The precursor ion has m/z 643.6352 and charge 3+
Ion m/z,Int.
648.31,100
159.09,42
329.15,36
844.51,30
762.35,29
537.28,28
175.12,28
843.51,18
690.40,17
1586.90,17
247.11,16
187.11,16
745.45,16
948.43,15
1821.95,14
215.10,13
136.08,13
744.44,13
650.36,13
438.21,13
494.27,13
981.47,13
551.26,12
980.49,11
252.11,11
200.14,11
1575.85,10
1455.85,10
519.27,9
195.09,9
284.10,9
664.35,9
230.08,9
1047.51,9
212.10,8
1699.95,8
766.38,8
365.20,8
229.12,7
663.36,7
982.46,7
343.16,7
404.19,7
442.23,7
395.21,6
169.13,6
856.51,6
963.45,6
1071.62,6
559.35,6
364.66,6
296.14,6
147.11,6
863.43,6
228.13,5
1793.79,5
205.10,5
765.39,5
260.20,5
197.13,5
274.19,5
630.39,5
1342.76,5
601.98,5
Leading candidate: GHTAAVLDTDWNPFNDR
Estimated probability: 0.99
Lower-ranked matches: none close
Molecular formula: C84H121N25O28
Mass error: +1.3 ppm
Share of listed intensity explained: 44%
Backbone bonds with an ion: 12 of 16
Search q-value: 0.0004
Residues the ladder does not order: G1-H2, T9-D10, N15-D16
Matched peaks:
immonium W	159.09
y1	175.12
b2	195.09
int NP	212.10
int LD	229.12
int ND	230.08
b3	296.14
y3	404.19
b5	438.21
b6-H2O	519.27
b6	537.28
y4	551.26
y5	648.31
b7	650.36
y6	762.35
b8	765.39
y7	948.43
b10-H2O	963.45
b10	981.47

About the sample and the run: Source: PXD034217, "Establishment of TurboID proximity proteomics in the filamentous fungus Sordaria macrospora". Organism(s): Sordaria macrospora. The sample: material: mycelium; medium: Sordaria Westergaard's medium with 50 nM biotin and 40 mg/L arginine; time: 4 days growth; treatment: biotin boost 10 µM, 30 min; extract: biotin affinity purification (Strep-Tactin). Proteolytic enzyme: trypsin. Mass spectrometer used: Q Exactive HF. Where isotope peaks gave a fragment's charge, it was converted to its singly charged m/z.